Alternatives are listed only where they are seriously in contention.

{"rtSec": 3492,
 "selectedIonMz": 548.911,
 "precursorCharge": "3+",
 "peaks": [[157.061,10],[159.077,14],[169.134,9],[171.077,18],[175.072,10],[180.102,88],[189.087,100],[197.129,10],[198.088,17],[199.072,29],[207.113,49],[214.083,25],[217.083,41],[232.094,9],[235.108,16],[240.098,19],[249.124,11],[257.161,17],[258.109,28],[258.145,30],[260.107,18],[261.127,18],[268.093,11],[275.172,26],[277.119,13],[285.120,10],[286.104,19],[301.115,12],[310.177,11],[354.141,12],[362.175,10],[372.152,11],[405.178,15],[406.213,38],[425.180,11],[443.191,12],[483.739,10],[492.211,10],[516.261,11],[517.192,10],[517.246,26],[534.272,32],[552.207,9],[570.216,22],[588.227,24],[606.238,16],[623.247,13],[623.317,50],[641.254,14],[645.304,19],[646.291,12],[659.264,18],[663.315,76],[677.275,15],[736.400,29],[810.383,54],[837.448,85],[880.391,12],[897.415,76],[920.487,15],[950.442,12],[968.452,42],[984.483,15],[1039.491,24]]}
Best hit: DTSSGSAAASFEQMQK
Confidence: firm, 99%
Calculated mass: 1643.7097 Da; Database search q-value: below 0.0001; Precursor neutral mass: 1643.711 Da; Residues the ladder does not order: D1-T2, S3-A7, Q15-K16
Ions assigned: 157.061 internal SS-H2O, 159.077 internal SA, 175.072 internal SS, 189.087 a2, 199.072 b2-H2O, 207.113 internal SF-CO, 214.083 internal SSG-H2O, 217.083 b2, 232.094 internal SSG, 235.108 internal SF, 240.098 internal EQ-H2O, 249.124 internal FE-CO, 257.161 y2-H2O, 258.109 internal EQ, 258.145 y2-NH3, 260.107 internal QM, 275.172 y2, 277.119 internal FE, 286.104 b3-H2O, 405.178 internal FEQ, 406.213 y3, 492.211 internal SFEQ, 516.261 y4-H2O, 517.192 b6-H2O, 517.246 y4-NH3, 534.272 y4, 588.227 b7-H2O, 606.238 b7, 645.304 y5-H2O, 646.291 y5-NH3, 659.264 b8-H2O, 663.315 y5, 677.275 b8, 810.383 y6, 880.391 y7-NH3, 897.415 y7, 950.442 y8-H2O, 968.452 y8, 1039.491 y9

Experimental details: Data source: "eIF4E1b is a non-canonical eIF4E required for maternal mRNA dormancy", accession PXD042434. Source species: Danio rerio. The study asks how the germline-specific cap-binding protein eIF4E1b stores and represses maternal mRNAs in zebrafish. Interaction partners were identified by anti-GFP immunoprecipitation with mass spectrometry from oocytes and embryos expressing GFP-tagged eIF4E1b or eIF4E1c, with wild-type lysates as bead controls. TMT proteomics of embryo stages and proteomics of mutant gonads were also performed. The peptides result from digestion with trypsin. Note that fragmentation was by HCD.